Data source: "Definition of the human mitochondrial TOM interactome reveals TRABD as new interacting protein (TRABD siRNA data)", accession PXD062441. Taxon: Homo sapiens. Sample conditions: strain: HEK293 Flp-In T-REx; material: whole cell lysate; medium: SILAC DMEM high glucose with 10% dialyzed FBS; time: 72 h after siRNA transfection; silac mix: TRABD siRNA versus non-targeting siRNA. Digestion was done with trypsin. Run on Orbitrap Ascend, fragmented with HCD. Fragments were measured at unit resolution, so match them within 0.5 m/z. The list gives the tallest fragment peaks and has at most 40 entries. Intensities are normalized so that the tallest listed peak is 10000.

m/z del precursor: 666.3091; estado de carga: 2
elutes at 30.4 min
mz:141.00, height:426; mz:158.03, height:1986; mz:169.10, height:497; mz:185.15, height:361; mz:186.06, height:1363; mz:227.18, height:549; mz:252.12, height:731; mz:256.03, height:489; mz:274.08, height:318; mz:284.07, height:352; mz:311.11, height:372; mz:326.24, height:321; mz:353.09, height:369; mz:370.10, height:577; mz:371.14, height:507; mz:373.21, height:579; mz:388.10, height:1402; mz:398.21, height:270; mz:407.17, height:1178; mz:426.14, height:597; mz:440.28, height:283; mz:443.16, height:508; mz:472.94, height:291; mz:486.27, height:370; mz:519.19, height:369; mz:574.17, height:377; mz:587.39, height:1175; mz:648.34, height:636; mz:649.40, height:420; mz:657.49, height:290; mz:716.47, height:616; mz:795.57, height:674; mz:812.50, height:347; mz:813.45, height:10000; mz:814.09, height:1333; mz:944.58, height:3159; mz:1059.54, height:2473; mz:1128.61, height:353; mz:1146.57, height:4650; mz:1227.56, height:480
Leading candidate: NASDMPETITSR[Label:13C(6)15N(4)] (0.99)
Error: -2.0 ppm
Intensity explained: 79%
Protein: Signal peptide peptidase (HM13, Q8TCT9)
Protein positions: 62-73
Taxon: Homo sapiens
Neutral mass: 1330.604 Da
Residues the ladder does not order: N1-A2, T10-S11
Ion assignments:
a2 158.03
b2-NH3 169.10
y1 185.15
b2 186.06
b3-NH3 256.03
b4-H2O 370.10
y3 373.21
b4 388.10
y7-H2O++ 398.21
y7++ 407.17
y8++ 472.94
y4 486.27
b5 519.19
y5 587.39
parent-H2O++ 657.49
y6 716.47
y7-H2O 795.57
y7 813.45
y8 944.58
y9 1059.54
y10-H2O 1128.61
y10 1146.57